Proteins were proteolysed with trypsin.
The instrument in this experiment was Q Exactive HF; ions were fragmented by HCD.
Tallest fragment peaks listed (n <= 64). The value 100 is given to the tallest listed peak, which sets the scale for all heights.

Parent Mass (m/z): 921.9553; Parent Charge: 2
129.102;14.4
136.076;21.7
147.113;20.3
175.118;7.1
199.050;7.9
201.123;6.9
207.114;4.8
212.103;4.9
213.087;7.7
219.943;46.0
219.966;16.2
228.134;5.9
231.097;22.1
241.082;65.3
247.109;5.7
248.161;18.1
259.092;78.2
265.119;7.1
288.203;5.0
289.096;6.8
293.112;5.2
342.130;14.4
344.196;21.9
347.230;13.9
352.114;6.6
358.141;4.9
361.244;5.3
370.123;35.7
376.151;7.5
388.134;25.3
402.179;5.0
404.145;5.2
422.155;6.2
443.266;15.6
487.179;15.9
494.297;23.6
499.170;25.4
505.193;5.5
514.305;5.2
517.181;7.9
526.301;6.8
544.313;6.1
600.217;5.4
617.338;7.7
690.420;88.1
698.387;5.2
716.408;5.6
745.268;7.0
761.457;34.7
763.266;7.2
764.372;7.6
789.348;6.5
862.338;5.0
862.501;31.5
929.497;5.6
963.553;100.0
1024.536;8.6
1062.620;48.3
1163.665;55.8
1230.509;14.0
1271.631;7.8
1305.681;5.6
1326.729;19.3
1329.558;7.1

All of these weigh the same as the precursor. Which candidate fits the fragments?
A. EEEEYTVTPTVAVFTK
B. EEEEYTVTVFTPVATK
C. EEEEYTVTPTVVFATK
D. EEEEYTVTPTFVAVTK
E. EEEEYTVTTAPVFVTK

E, that is, EEEEYTVTTAPVFVTK.

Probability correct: 0.99
Peak identities: 129.102 (y1-H2O), 136.076 (immonium Y), 147.113 (y1), 201.123 (int(TV)), 231.097 (a2), 241.082 (b2-H2O), 247.109 (int(YT-H2O)), 248.161 (y2), 259.092 (b2), 265.119 (int(YT)), 293.112 (int(EY)), 344.196 (int(PVF)), 347.230 (y3), 370.123 (b3-H2O), 388.134 (b3), 404.145 (int(EEY-H2O)), 422.155 (int(EEY)), 443.266 (int(PVFV)), 494.297 (y4), 499.170 (b4-H2O), 517.181 (b4), 544.313 (int(PVFVT)), 690.420 (y6), 761.457 (y7), 862.338 (b7-H2O), 862.501 (y8), 963.553 (y9), 1062.620 (y10), 1163.665 (y11), 1326.729 (y12)